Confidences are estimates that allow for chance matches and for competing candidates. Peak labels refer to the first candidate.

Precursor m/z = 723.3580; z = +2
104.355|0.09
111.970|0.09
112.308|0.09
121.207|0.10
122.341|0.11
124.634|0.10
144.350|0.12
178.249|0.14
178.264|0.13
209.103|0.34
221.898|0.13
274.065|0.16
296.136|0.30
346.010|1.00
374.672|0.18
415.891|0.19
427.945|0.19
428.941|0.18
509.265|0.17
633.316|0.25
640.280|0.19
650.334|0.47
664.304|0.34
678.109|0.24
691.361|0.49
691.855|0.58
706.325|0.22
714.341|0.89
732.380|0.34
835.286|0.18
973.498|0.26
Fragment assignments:
y6	714.341
precursor-CH4SO^2	691.361
y6-CH4SO	650.334
b2	209.103
b7	732.380
b3	296.136
y9-CH4SO	973.498
b6	633.316
Top candidate: AHSISHVPGTHM(+15.99)R
Conf.: highly likely, 90%
Modifications: oxidation on M12; Molecular formula: C60H96N22O18S; Calculated mass: 1444.6994 Da; Cleavages seen: 4 of 12; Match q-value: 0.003; Neutral mass: 1444.701 Da; Order not fixed by the main ion series: A1-H2, I4-H6, P8-R13

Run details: Sample details: organism: Saccharomyces cerevisiae. The protease here was trypsin. Fragmented using HCD.